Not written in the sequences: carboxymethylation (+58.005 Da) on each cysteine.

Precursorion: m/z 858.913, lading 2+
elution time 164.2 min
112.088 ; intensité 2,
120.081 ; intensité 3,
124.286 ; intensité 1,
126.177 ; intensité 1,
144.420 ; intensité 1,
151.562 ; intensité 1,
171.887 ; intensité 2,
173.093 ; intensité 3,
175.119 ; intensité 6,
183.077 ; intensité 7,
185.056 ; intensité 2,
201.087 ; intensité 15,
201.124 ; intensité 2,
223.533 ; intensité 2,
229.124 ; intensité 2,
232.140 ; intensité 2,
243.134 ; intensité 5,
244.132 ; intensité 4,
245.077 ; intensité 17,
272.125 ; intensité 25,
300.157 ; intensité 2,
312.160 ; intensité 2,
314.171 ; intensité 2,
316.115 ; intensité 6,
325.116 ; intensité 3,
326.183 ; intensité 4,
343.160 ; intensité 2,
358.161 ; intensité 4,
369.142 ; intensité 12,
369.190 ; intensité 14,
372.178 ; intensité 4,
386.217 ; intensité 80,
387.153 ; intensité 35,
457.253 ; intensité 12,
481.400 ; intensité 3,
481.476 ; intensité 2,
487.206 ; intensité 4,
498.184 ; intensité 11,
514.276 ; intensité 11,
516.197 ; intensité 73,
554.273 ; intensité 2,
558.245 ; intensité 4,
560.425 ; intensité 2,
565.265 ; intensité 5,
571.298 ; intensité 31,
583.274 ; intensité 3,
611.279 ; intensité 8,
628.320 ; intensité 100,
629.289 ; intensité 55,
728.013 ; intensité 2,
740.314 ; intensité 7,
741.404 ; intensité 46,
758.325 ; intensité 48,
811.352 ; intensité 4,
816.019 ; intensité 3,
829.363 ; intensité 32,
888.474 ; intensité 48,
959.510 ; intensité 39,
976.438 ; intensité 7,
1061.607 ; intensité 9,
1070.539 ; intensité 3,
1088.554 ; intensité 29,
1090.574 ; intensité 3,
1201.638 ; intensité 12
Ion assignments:
112.088,R-17 immonium
120.081,F immonium
173.093,a2
175.119,y1
183.077,b2-18
201.087,b2
232.140,y2
243.134,internal-EL
244.132,a3
245.077,internal-DE
272.125,b3
314.171,internal-LEA
316.115,internal-ADE
358.161,internal-DEL
369.142,b4-18
369.190,y4-17
372.178,internal-ELE
386.217,y4
387.153,b4
457.253,y5
487.206,internal-DELE
498.184,b5-18
514.276,y6
516.197,b5
554.273,y7-17
571.298,y7
628.320,y8
740.314,b7-18
741.404,y9
758.325,b7
811.352,b8-18
829.363,b8
888.474,y10
959.510,y11
976.438,b9
1070.539,y12-18
1088.554,y12
1201.638,y13
Possible identities:
- (+27.99)-TAADELEAFLGGGAPGGR (90%)
PTMs: formylation on the N-terminus; Matched intensity: 86%; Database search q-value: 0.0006; Organism: Homo sapiens

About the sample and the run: Species of origin: Homo sapiens. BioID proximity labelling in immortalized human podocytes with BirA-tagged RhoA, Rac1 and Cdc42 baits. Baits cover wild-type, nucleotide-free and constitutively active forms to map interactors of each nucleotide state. Sample conditions: material: immortalized podocytes, streptavidin pulldown. The digestion used trypsin. The data come from Orbitrap Fusion.